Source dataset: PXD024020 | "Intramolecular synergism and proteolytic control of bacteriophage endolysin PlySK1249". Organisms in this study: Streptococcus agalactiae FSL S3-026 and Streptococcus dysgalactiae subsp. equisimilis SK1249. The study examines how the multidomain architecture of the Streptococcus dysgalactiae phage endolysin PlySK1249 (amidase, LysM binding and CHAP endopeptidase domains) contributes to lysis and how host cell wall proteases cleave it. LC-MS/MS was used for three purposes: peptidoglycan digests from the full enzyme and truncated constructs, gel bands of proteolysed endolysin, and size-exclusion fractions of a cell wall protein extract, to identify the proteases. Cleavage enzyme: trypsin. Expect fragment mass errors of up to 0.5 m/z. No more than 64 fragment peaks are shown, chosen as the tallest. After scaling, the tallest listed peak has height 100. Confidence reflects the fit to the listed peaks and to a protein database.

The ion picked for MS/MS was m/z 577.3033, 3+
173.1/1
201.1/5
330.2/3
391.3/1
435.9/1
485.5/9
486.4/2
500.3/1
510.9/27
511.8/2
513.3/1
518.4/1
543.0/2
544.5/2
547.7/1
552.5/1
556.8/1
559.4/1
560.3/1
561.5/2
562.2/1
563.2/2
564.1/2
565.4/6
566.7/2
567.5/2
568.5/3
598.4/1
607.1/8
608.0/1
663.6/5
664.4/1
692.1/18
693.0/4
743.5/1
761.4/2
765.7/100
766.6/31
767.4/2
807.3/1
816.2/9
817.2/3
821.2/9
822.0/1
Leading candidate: VTFGLQDVHWAEVTK
Confidence: almost certain
Molecular formula: C80H120N20O23
Mass error: +2.6 ppm
Share of listed intensity explained: 66%
Bonds covered: 6 of 14
Matched peaks: y13++ (765.7), y13+++ (510.9), y12++ or b12++ (692.1), y14++ (816.2), y8++ (485.5), y10++ (607.1), y11++ (663.6), b2 (201.1), b7 (761.4), y14+++ (544.5), y9++ (543.0)